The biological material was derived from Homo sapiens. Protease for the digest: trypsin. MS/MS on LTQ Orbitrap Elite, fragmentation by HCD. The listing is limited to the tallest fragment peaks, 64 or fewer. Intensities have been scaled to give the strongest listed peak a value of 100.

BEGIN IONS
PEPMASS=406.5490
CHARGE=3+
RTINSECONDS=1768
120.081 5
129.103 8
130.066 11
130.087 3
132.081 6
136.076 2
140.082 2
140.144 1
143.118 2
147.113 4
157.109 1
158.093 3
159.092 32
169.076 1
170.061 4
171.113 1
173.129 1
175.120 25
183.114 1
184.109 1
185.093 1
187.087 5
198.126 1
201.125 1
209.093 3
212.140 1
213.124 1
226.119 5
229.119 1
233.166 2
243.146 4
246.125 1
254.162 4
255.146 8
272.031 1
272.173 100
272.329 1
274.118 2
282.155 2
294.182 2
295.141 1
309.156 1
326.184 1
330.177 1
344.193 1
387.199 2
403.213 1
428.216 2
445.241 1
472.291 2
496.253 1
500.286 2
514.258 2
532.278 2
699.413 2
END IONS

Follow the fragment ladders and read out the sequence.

Neutral mass 1216.625 Da (precursor m/z 406.5490, 3+).

y series read C-terminus first; origin at water plus a proton (19.018):
y1 175.120: +156.102 = R
y2 272.173: +97.053 = P
y3 387.199: +115.026 = D
y4 500.286: +113.087 = L/I
Last y ion to whole peptide (MH+): 717.35 = a gap (residues unknown)

Start at 1.007 (a proton) and follow the b series from the N-terminus:
b2 243.146: +242.139 = a gap that fits E + L/I, or K + N (order open)
b3 344.193: +101.047 = T
b4 445.241: +101.048 = T
b5 532.278: +87.037 = S

Between the cleavages of b 532.278 and y 500.286, by the precursor mass: 186.08 = W

So far the sequence reads <gap 242.139>TTSWLDPR, with masses in place of the unread parts. I and L are not distinguished.

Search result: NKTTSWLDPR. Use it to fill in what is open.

242.139: NK, 242.138 by calculation
Its calculated mass is 1216.620 Da, and the precursor gives 1216.625.

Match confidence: firm, 99%
What each peak is: 175.12 y1, 272.17 y2, 387.20 y3, 500.29 y4, 243.15 b2, 344.19 b3, 445.24 b4, 532.28 b5, 157.11 y1-H2O, 158.09 y1-NH3, 254.16 y2-H2O, 255.15 y2-NH3, 226.12 b2-NH3, 326.18 b3-H2O, 428.22 b4-NH3, 514.26 b5-H2O, 201.13 int. LD-CO, 229.12 int. LD, 246.13 int. SW-CO, 274.12 int. SW, 159.09 imm. W